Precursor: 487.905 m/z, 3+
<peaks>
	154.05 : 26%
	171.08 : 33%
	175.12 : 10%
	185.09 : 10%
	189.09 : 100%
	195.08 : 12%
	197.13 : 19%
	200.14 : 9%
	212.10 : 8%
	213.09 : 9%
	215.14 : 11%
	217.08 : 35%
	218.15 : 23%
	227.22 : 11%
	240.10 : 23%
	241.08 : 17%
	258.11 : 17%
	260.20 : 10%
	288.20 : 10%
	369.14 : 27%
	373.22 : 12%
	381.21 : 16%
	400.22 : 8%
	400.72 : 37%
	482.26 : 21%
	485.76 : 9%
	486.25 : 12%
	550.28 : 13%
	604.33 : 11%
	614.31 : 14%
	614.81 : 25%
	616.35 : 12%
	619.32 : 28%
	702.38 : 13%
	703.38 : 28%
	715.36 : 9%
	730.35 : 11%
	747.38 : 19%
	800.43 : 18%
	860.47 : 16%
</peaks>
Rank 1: SEQEQLQHTYAK [confident, 99%]
Mods: none | Elemental formula: C62H96N18O23 | Calculated mass: 1460.6896 Da | Bonds covered: 7 of 11 | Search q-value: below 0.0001 | Source protein: Lamin-B1 isoform X1 (lmnb1, A0AC58GIK1) | Location: 113-124 | Residues whose order the peaks leave open: S1-E2, Q3-Q5, A11-K12
Annotated peaks:
218.15 y2
381.21 y3
482.26 y4
619.32 y5
747.38 y6
860.47 y7
217.08 b2
200.14 y2-H2O
730.35 y6-NH3
485.76 y8-H2O 2+
486.25 y8-NH3 2+
550.28 y9-H2O 2+
614.31 y10-H2O 2+
614.81 y10-NH3 2+
189.09 a2
240.10 int(EQ-H2O)
258.11 int(EQ)

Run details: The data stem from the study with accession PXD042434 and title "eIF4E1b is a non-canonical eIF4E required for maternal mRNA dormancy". The sample derives from Danio rerio. Protease: trypsin. Fragmentation was done with HCD.